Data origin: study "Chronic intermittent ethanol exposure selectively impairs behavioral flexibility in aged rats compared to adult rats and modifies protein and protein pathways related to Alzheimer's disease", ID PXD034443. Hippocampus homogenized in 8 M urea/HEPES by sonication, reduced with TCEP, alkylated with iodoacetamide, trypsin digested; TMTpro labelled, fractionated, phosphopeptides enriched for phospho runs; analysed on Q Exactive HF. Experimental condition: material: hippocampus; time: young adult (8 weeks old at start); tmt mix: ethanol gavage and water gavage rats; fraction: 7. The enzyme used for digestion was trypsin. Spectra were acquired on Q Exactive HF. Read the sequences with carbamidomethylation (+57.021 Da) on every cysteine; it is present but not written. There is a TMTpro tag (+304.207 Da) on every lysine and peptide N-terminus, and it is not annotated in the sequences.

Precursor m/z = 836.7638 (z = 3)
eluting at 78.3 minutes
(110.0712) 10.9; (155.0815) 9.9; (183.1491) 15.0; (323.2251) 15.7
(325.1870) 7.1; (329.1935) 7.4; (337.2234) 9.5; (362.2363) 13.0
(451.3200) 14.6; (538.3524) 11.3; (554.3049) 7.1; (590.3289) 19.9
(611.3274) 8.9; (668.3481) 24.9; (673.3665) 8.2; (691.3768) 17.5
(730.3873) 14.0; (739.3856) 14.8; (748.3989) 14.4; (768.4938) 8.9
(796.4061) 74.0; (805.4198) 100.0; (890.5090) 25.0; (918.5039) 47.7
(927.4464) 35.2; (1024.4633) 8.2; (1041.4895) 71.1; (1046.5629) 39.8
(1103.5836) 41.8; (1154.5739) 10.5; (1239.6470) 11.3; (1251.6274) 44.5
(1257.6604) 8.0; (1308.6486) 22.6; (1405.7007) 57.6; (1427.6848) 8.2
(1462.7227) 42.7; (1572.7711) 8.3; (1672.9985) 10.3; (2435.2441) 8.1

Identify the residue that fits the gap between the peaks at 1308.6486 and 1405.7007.
The interval measures 97.0521 and matches proline (P), residue mass 97.0528.

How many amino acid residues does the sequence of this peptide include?
It contains 24 residues.

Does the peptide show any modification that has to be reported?
No, nothing to report.

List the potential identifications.
- GPMTGGIQGPGPINMGAGGPQGPR | confident, 99%

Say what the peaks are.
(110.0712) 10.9 unassigned; (155.0815) 9.9 int. GP; (183.1491) 15.0 unassigned; (323.2251) 15.7 unassigned
(325.1870) 7.1 int. PIN; (329.1935) 7.4 y3; (337.2234) 9.5 unassigned; (362.2363) 13.0 b1
(451.3200) 14.6 unassigned; (538.3524) 11.3 unassigned; (554.3049) 7.1 y5; (590.3289) 19.9 b3
(611.3274) 8.9 y6; (668.3481) 24.9 y7; (673.3665) 8.2 b4-H2O; (691.3768) 17.5 b4
(730.3873) 14.0 b5-H2O; (739.3856) 14.8 y8; (748.3989) 14.4 b5; (768.4938) 8.9 unassigned
(796.4061) 74.0 y9; (805.4198) 100.0 b6; (890.5090) 25.0 a7; (918.5039) 47.7 b7
(927.4464) 35.2 y10; (1024.4633) 8.2 y11-NH3; (1041.4895) 71.1 y11; (1046.5629) 39.8 b8
(1103.5836) 41.8 b9; (1154.5739) 10.5 y12; (1239.6470) 11.3 b11-H2O; (1251.6274) 44.5 y13
(1257.6604) 8.0 b11; (1308.6486) 22.6 y14; (1405.7007) 57.6 y15; (1427.6848) 8.2 unassigned
(1462.7227) 42.7 y16; (1572.7711) 8.3 unassigned; (1672.9985) 10.3 unassigned; (2435.2441) 8.1 unassigned